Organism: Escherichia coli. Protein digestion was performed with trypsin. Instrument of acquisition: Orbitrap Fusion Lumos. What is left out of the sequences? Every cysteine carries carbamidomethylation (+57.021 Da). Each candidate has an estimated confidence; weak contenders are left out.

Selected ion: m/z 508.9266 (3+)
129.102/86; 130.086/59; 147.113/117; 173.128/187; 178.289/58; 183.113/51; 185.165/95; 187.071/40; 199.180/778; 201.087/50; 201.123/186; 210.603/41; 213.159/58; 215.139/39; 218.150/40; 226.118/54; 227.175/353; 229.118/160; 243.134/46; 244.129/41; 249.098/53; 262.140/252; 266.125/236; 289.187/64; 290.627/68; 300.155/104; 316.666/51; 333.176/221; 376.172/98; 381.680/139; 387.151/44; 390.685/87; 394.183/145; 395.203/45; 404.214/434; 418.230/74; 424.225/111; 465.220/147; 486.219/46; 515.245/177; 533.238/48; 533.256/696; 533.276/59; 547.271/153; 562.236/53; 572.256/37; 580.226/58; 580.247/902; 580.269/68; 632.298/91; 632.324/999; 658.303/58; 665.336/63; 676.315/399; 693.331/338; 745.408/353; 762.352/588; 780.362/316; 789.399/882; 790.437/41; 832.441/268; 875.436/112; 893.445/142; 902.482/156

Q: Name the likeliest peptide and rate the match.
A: HQQADLSLVEAADK
Assignment confidence: 0.99
Not ruled out: n/a

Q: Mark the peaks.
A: 147.113 = y1; 262.140 = y2; 333.176 = y3; 404.214 = y4; 533.256 = y5; 632.324 = y6; 316.666 = y6 2+; 745.408 = y7; 832.441 = y8; 266.125 = b2; 394.183 = b3; 465.220 = b4; 580.247 = b5; 290.627 = b5 2+; 693.331 = b6; 780.362 = b7; 390.685 = b7 2+; 893.445 = b8; 129.102 = y1-H2O; 130.086 = y1-NH3; 244.129 = y2-H2O; 515.245 = y5-H2O; 249.098 = b2-NH3; 376.172 = b3-H2O; 562.236 = b5-H2O; 762.352 = b7-H2O; 381.680 = b7-H2O 2+; 875.436 = b8-H2O; 665.336 = a6; 173.128 = internal LS-CO; 183.113 = internal LS-H2O; 185.165 = internal LV-CO; 187.071 = internal AD; 201.087 = internal EA; 201.123 = internal LS; 213.159 = internal LV; 229.118 = internal DL; 300.155 = internal ADL; 387.151 = internal EAAD

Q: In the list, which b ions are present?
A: b2, b3, b4, b5, b6, b7 and b8.

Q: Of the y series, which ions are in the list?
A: y1, y2, y3, y4, y5, y6, y7 and y8.

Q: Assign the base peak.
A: m/z 632.324 represents y6, namely the last 6 residues (VEAADK), charge 1+.